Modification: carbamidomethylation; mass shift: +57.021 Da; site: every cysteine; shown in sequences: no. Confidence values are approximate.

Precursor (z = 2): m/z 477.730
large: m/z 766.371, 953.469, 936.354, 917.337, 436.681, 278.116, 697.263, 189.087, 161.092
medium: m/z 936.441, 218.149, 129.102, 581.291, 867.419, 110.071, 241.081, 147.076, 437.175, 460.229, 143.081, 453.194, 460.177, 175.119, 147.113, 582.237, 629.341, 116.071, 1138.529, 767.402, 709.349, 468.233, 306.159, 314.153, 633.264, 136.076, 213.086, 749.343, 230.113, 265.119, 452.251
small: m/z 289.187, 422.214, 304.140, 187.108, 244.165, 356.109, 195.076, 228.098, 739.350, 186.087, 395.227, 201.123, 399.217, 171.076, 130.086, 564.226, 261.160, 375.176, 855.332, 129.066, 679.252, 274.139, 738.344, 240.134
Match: STGQEYAAK
Reliability: 0.99
Alternatives: none in contention
Monoisotopic mass: 953.4454 Da
Cleavages seen: 8 of 8
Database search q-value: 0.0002
Source protein: Serine/threonine-protein kinase 17B (Stk17b, Q8BG48)
Taxon: Mus musculus
Measured neutral mass: 953.445 Da
Residues whose order the peaks leave open: none
Fragment annotation: 129.102 -> y1-H2O, 130.086 -> y1-NH3, 136.076 -> imm(Y), 147.113 -> y1, 161.092 -> a2, 171.076 -> b2-H2O, 189.087 -> b2, 201.123 -> y2-NH3, 218.149 -> y2, 228.098 -> b3-H2O, 289.187 -> y3, 375.176 -> y7-NH3++, 452.251 -> y4, 581.291 -> y5, 709.349 -> y6, 749.343 -> y7-NH3, 766.371 -> y7, 867.419 -> y8

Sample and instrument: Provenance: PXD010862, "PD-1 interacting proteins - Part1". In terms of species, the sample is from Mus musculus. Sample details: material: CD4+ effector T cells; extract: Strep-Tactin affinity purification of PD-1 complexes. For digestion, trypsin was used. These spectra were measured on Orbitrap Fusion Lumos. Fragments with a clear isotope pattern were recalculated as singly charged ions.